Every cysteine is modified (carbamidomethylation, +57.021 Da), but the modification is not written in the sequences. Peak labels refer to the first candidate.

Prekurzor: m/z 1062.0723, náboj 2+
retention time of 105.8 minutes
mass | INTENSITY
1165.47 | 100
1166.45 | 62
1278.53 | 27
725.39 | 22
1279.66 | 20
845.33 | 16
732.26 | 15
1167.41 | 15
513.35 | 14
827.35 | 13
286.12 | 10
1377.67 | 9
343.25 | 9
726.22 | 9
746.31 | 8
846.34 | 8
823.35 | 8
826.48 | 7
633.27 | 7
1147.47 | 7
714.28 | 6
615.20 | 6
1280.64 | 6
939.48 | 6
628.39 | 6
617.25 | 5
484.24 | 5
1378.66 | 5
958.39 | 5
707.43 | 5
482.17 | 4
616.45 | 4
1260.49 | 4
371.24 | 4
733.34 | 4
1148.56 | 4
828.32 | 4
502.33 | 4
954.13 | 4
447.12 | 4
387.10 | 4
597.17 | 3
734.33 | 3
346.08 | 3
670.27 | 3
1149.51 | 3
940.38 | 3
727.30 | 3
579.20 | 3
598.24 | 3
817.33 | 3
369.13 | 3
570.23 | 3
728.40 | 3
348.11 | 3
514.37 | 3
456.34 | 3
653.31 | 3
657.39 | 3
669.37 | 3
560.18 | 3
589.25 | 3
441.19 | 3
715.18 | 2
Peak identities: y3 = 343.25, y4 = 456.34, y5 = 513.35, y6 = 628.39, y7 = 725.39, y8 = 826.48, y9 = 939.48, y11 = 1165.47, y12 = 1278.53, y13 = 1377.67, b3 = 286.12, b6 = 615.20, b7 = 746.31, b8 = 845.33, b9 = 958.39, y7-18 = 707.43, b5-18 = 482.17, b6-18 = 597.17, b8-18 = 827.35, a4 = 371.24, a8 = 817.33, y5 isotope = 514.37, y7 isotope = 726.22, b8 isotope = 846.34, y11 isotope = 1166.45, y13 isotope = 1378.66
Likeliest peptide: IDGLTDMVIPELTPDGLPVK
Chance of being right: 98%
Modified residues: none
Calculated mass: 2122.1232 Da
Explained intensity: 67%
Protein match: Cell surface protein (HMPREF0389_01230, D6GSZ3)
Measured neutral mass: 2122.130 Da

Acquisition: The sample analysed here came from Filifactor alocis. The sample: material: cells; medium: fastidious anaerobe agar; time: 3 days; extract: tryptic digest (PreOmics iST). Digestion: trypsin. Instrument and fragmentation method: Orbitrap Fusion, HCD. MS2 resolution: low (0.5 m/z tolerance).